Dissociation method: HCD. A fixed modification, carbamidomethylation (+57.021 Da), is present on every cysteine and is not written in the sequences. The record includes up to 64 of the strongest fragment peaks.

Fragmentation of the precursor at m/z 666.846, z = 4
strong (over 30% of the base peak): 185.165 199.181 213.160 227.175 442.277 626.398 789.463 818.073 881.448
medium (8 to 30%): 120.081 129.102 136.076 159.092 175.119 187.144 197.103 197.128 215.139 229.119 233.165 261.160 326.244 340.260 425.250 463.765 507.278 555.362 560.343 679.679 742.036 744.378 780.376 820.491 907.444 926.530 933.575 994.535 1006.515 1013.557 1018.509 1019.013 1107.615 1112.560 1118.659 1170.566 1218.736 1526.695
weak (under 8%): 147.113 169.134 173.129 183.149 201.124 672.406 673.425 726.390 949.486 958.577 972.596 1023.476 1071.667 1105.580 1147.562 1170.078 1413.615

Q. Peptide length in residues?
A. It contains 22 residues.

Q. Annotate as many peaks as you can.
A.
175.119	y1 +R
442.277	y4 +PLG
555.362	y5 +L
626.398	y6 +A
789.463	y7 +Y
926.530	y8 +H
463.765	y8^2+
1013.557	y9 +S
507.278	y9^2+
1018.509	y16^2+
1112.560	y18^2+ +ST
742.036	y18^3+
780.376	y19^3+ +D
818.073	y20^3+ +I
213.160	b2 +VL
326.244	b3 +I
425.250	y4-NH3
185.165	a2
199.181	internal LI-CO
201.124	internal ID-CO
227.175	internal LI
229.119	internal ID
136.076	imm(Y)
159.092	imm(W)
1019.013	y16^2+ isotope

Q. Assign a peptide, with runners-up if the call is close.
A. VLIDSTPYRQWYESHYALPLGR, probability 99%